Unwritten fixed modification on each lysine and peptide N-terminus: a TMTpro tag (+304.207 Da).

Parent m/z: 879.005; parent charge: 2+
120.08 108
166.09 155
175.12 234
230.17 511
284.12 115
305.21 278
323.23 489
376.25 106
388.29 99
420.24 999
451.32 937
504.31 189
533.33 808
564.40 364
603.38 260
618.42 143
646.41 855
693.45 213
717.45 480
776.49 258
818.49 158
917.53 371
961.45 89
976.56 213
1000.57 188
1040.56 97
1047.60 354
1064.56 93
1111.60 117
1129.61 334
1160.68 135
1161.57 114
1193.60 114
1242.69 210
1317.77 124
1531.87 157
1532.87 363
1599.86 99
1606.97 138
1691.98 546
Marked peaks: 451.32 -> y1; 564.40 -> y2; 693.45 -> y3; 1040.56 -> y6; 1111.60 -> y7; 420.24 -> b1; 533.33 -> b2; 646.41 -> b3; 717.45 -> b4; 917.53 -> b6; 1064.56 -> b7; 1193.60 -> b8; 776.49 -> y4-CH4SO; 976.56 -> y6-CH4SO; 1047.60 -> y7-CH4SO; 1160.68 -> y8-CH4SO; 1000.57 -> b7-CH4SO; 1129.61 -> b8-CH4SO; 1242.69 -> b9-CH4SO; 618.42 -> a3; 305.21 -> cleaved tag
Peptide call: DLIAEAM[+15.9949]EIK, 0.99
Calculated monoisotopic mass: 1755.9938 Da
Share of listed intensity explained: 65%
Cleavages seen: 8 of 9
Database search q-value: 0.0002
Source protein: Serine/threonine-protein kinase 3 (Stk3, Q9JI10)
Taxon: Mus musculus

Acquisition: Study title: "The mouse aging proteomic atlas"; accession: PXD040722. Species of origin: Mus musculus. The sample: strain: C57BL/6J; genotype: wild type; mixed in run: ages 6, 15, 24 and 30 months. Digest: trypsin. Instrument for these spectra: Orbitrap Fusion Lumos.